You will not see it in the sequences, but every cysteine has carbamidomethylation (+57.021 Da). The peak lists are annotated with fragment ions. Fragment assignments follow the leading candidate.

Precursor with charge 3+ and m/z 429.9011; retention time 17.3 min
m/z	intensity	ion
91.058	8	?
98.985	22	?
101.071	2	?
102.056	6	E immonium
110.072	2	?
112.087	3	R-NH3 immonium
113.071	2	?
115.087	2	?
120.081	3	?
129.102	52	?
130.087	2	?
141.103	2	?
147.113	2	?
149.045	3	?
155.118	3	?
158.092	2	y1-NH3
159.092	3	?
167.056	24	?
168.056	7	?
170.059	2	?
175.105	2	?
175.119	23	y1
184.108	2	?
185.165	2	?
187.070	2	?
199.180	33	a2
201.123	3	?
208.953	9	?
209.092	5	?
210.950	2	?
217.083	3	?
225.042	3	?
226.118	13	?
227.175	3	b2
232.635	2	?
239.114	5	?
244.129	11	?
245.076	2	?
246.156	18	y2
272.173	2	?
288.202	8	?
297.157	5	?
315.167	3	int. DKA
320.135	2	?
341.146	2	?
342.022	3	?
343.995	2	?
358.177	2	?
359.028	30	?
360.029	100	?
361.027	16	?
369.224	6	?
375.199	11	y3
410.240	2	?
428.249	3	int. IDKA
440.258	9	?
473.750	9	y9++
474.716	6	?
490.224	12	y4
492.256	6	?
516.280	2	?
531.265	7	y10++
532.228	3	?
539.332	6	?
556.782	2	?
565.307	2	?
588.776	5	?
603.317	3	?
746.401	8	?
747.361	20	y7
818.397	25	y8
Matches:
* LIDKAGSLDEAR | 99%
PTMs: none; Molecular formula: C54H94N16O20; Theoretical neutral mass: 1286.6830 Da; Mass error: -1.2 ppm; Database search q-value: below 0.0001; Protein: Nucleoside triphosphate pyrophosphatase (CC_0002, Q9AC58); Location: 85-96; Species: Caulobacter vibrioides; Neutral mass: 1286.681 Da

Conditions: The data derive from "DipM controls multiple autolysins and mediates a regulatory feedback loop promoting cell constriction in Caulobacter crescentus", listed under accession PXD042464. organism=Caulobacter vibrioides. Experimental condition: strain: NA1000 derivative; material: cells; extract: anti-FLAG co-immunoprecipitation after formaldehyde crosslinking. Digestion of the proteins employed trypsin. Spectra were acquired by HCD fragmentation; the instrument was Q Exactive Plus.